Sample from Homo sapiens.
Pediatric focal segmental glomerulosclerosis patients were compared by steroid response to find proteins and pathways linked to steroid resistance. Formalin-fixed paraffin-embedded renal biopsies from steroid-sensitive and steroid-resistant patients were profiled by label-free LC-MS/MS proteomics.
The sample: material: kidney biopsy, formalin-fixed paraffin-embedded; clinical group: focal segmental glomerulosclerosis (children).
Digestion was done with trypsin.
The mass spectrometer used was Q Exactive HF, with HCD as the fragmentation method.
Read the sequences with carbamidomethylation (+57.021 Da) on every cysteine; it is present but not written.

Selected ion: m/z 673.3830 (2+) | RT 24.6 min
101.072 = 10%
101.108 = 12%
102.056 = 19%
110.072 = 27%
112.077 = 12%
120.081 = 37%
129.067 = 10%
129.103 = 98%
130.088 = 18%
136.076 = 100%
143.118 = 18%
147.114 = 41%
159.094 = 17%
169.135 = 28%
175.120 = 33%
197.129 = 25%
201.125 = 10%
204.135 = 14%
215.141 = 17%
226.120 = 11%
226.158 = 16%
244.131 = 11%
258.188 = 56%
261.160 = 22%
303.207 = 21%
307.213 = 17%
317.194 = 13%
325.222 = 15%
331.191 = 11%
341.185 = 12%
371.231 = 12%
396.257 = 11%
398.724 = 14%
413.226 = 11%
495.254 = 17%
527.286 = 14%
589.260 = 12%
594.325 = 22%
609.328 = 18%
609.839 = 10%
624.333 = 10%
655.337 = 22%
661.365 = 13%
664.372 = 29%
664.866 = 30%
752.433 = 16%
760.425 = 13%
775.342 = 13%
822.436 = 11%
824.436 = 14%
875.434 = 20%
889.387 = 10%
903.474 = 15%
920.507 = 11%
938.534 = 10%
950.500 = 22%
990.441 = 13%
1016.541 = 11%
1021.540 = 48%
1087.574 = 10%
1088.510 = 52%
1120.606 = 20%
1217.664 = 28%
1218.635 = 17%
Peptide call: KPVAGALDVSFNK
Est. probability: 0.99
Mods: none
Elemental formula: C61H100N16O18
Calculated mass: 1344.7402 Da
Mass error: +8.4 ppm
Matched intensity: 43%
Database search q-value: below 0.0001
Source protein: COP9 signalosome complex subunit 8 (COPS8, Q99627)
Residues: 166-178
Residues the ladder does not order: G5-A6, L7-D8
Assigned peaks:
  101.108 a(1)
  120.081 immonium F
  129.103 y(1)-H2O
  130.088 y(1)-NH3
  147.114 y(1)
  226.158 b(2)
  244.131 y(2)-NH3
  261.160 y(2)
  307.213 b(3)-H2O
  325.222 b(3)
  396.257 b(4)
  495.254 y(4)
  594.325 y(5)
  609.328 y(12)^2
  664.372 parent-H2O^2
  664.866 parent-NH3^2
  752.433 b(8)
  822.436 y(7)
  920.507 b(10)-H2O
  938.534 b(10)
  950.500 y(9)
  1021.540 y(10)
  1120.606 y(11)
  1217.664 y(12)